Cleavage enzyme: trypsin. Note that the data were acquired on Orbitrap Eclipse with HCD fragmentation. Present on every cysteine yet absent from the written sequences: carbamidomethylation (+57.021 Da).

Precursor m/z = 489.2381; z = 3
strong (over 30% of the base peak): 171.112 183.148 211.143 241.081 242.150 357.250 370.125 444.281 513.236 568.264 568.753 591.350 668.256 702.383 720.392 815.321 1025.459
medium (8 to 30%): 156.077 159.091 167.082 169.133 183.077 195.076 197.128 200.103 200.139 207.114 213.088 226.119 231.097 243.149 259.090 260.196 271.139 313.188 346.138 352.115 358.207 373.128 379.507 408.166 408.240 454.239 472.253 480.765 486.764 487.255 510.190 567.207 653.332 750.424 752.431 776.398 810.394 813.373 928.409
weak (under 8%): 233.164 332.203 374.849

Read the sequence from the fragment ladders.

The 3+ precursor at m/z 489.2381 corresponds to a neutral mass of 1464.692 Da.

The y ions, taken from the C-terminus, build up from water plus a proton (19.018):
y1 156.077: +137.059 = H
y3 373.128: +217.051 = possibly C(+57.02) + G (order not shown)
y4 510.190: +137.062 = H
y5 567.207: +57.017 = G
y6 668.256: +101.049 = T
y7 815.321: +147.065 = F
y8 928.409: +113.088 = L/I
y9 1025.459: +97.050 = P
From the end of the y ladder to the whole peptide (MH+): 440.24 = a gap, left open

b series (read from the N-terminus; start 1.007, a proton):
b2 171.112: +170.105 = possibly A + V, or G + L/I (order not shown)
b3 242.150: +71.038 = A
b4 313.188: +71.038 = A

Between the cleavages of b 313.188 and y 1025.459, by the precursor mass: 128.06 = Q

The steps fix [gap 170.105]AAQPLFTGH[gap 217.051]H, where a mass stands for residues that they leave open. Read L as L or I.

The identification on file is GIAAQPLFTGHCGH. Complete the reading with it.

GI accounts for the 170.105 gap (calc. 170.106).
C(+57.02)G accounts for the 217.051 gap (calc. 217.052).
Peptide mass: 1464.693 Da (calculated).

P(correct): 0.99
Peaks accounted for:
ion	m/z
y1 +H	156.08
y3 +CG	373.13
y4 +H	510.19
y5 +G	567.21
y6 +T	668.26
y7 +F	815.32
y7++	408.17
y8 +L	928.41
y9 +P	1025.46
y9++	513.24
b2 +GI	171.11
b3 +A	242.15
b4 +A	313.19
y10-H2O++	568.26
y10-NH3++	568.75
internal AAQ	271.14